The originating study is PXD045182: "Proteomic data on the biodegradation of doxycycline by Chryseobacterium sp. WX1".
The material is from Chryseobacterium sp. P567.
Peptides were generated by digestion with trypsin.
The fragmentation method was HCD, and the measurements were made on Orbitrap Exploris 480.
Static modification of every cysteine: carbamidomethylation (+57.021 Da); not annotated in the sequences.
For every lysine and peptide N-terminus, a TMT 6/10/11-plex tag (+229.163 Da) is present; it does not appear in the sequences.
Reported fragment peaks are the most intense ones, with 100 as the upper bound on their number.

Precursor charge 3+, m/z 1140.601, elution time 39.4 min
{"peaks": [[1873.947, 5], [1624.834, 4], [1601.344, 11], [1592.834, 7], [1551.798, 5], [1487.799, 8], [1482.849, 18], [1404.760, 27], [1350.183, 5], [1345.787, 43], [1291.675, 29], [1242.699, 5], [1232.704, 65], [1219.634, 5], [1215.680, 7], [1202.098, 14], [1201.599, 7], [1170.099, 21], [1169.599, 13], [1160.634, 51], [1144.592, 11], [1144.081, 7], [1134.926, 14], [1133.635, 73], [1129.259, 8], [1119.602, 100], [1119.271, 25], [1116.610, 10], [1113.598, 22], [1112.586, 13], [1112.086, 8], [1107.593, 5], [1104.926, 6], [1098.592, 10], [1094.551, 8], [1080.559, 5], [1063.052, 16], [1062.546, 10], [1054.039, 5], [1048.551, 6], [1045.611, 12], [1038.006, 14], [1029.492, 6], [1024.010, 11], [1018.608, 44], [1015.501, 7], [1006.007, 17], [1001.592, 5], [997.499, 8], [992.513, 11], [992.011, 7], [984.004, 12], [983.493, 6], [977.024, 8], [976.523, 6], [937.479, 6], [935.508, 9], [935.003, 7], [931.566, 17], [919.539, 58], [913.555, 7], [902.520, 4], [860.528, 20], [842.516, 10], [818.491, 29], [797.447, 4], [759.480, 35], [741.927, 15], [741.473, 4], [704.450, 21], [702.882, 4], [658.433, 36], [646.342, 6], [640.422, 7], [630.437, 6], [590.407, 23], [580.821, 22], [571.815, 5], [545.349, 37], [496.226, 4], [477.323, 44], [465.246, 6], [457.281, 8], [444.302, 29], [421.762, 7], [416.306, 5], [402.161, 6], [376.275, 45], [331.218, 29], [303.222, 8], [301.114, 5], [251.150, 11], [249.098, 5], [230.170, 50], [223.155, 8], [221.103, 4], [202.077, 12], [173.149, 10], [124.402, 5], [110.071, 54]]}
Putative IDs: unassigned